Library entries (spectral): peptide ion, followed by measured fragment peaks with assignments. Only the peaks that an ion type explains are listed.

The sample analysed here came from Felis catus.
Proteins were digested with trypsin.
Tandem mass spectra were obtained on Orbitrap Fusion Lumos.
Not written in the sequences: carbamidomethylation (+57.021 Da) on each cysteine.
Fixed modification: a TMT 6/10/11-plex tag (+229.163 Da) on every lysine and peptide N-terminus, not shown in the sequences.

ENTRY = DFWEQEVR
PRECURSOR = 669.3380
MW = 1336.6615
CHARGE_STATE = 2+
mz,Int. [%],label
274.186,100,y2
175.118,91,y1
230.169,79,tag ion
807.382,79,b4
993.471,73,y7
1064.483,71,b6
935.441,60,b5
345.195,58,b1
678.340,49,b3
492.264,46,b2
158.091,29,y1-NH3
531.286,26,y4
846.404,22,y6
1036.487,21,a6
101.070,19,immonium Q
//
Assignment confidence: 99%

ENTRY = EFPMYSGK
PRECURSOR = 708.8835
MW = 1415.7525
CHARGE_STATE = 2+
mz,Int. [%],label
911.483,100,y6
359.212,72,b1
230.170,63,tag ion
506.280,50,b2
1058.550,36,y7
520.328,30,y3
376.275,28,y1
478.285,28,a2
683.390,25,y4
331.217,20,a1
433.297,17,y2
814.432,12,y5
734.374,12,b4
897.436,12,b5
869.441,9,a5
984.467,8,b6
699.875,8,parent-H2O++
603.332,6,b3
229.100,6,int(PM)
//
Assignment confidence: 99%

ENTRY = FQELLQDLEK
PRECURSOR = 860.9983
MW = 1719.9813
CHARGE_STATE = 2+
mz,Int. [%],label
230.169,100,tag ion
376.275,47,y1
120.080,28,immonium F
851.982,28,parent-H2O++
618.402,26,y3
747.421,25,b4
1103.589,23,b7
634.337,20,b3
733.428,11,y4
//
Assignment confidence: 99%

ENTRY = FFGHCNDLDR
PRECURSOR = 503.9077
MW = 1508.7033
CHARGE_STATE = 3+
mz,Int. [%],label
581.326,100,b3
110.071,74,immonium H
230.169,60,tag ion
792.327,60,y6
175.118,40,y1
632.297,27,y5
524.305,25,b2
377.237,24,b1
403.229,22,y3
120.080,13,immonium F
775.299,10,y6-NH3
465.197,10,y7++
496.734,10,b6++
518.254,10,y4
554.248,10,b7++
690.391,9,a4
158.092,9,y1-NH3
718.387,9,b4
359.697,9,b4++
133.042,8,immonium C(cam)
390.107,7,int(CND)
349.242,6,a1
//
Assignment confidence: 99%